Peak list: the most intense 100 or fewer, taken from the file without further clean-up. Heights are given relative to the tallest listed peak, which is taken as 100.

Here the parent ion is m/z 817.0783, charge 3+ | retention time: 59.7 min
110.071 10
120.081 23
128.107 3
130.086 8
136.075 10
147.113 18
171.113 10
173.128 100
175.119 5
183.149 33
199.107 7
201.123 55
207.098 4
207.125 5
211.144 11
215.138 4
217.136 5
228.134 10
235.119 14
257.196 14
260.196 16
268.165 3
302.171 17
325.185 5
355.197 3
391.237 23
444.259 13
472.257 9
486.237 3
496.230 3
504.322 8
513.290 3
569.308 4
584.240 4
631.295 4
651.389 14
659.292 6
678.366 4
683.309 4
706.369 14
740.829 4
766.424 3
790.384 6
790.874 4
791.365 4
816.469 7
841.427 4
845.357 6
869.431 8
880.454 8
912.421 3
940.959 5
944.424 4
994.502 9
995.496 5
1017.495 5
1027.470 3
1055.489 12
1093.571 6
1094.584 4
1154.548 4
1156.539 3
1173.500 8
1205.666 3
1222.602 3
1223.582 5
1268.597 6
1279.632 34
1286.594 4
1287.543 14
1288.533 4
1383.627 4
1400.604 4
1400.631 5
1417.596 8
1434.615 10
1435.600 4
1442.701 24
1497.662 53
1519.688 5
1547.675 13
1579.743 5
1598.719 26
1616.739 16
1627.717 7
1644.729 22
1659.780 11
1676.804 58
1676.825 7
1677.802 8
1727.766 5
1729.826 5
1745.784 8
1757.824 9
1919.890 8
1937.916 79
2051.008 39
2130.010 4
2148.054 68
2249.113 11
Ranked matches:
1. SITPLGGFPHYGEVNNDFIMLK, probability 99%
PTMs: none | Formula: C113H169N27O32S | Monoisotopic mass: 2448.2148 Da | Precursor mass error: -0.7 ppm | Cleavages seen: 19 of 21 | Species: Mus musculus | Precursor neutral mass: 2448.213 Da
Annotated peaks:
ion	m/z
imm(H)	110.071
imm(F)	120.081
y1-NH3	130.086
imm(Y)	136.075
y1	147.113
internal LG	171.113
a2	173.128
internal PL-CO	183.149
internal TP	199.107
b2	201.123
internal PH-CO	207.125
internal PL	211.144
internal IT	215.138
internal LGG	228.134
internal PH	235.119
y2	260.196
internal PLG	268.165
b3	302.171
internal PLGG	325.185
y3	391.237
internal PLGGF	472.257
y4	504.322
internal PLGGFP	569.308
y5	651.389
internal PHYGEV	683.309
y6	766.424
y13++	790.384
y7	880.454
y16++	940.959
y8	994.502
y18-NH3++	1017.495
y9	1093.571
y9 M+1	1094.584
y10	1222.602
y11	1279.632
y12	1442.701
y13	1579.743
y14-NH3	1659.780
y14	1676.804
y14 M+1	1677.802
y17-H2O	1919.890
y17	1937.916
y18	2051.008
y19	2148.054
y20	2249.113

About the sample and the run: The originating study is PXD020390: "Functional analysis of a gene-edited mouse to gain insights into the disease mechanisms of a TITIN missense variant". The origin of the sample is Mus musculus. Sample conditions: material: heart. Digestion of the proteins employed trypsin. Mass spectrometer used: Q Exactive.